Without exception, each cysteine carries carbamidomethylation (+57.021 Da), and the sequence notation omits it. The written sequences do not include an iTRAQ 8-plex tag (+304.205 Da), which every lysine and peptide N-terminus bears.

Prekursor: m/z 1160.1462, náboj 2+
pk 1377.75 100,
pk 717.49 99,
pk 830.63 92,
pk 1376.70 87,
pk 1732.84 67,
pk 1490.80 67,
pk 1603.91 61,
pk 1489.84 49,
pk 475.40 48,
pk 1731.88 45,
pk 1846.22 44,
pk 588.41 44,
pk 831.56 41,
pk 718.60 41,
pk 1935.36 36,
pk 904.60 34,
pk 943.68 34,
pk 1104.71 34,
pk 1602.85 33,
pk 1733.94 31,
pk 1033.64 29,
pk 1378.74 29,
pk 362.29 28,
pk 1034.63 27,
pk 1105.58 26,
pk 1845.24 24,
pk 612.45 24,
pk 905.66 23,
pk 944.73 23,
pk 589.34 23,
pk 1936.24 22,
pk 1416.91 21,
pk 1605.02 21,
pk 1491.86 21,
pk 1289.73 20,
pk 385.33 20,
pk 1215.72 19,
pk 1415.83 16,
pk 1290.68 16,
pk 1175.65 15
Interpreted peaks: b1 (362.29); y3 (385.33); b2 (475.40); b3 or y10++ (588.41); y5 (612.45); b4 (717.49); b4 isotope (718.60); b5 (830.63); b5 isotope (831.56); y7 (904.60); y7 isotope (905.66); b6 (943.68); b6 isotope (944.73); y8 (1033.64); y9 (1104.71); y9 isotope (1105.58); y10 (1175.65); b9 (1215.72); y11 (1289.73); y11 isotope (1290.68); y12 (1376.70); b11 (1415.83); y13 (1489.84); y14 (1602.85); y15 (1731.88)
Candidate: GLIEIISNAAEYENIPIR
Match confidence: 0.99
Modified residues: only the fixed ones | Formula: C97[13C]7H171N26[15N]O32 | Mass error: -0.4 ppm | Backbone bonds with an ion: 13 of 17 | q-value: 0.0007 | Source protein: U5 small nuclear ribonucleoprotein 200 kDa helicase (Snrnp200, F1LNJ2) | Location: 1847-1864 | Measured neutral mass: 2318.278 Da | Order not fixed by the main ion series: Y12-E13, N14-I15, P16-R18

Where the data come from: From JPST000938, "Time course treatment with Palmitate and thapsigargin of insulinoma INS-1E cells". The specimen is from Rattus rattus. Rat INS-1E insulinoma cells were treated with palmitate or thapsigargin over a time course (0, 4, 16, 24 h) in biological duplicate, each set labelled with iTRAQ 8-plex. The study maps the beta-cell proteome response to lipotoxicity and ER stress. Sample details: material: INS-1E insulinoma cells; strain: INS-1E. The sample was digested using trypsin. The fragmentation method was CID, and the measurements were made on LTQ Orbitrap Velos. Fragment masses are of low resolution, good to about 0.5 m/z.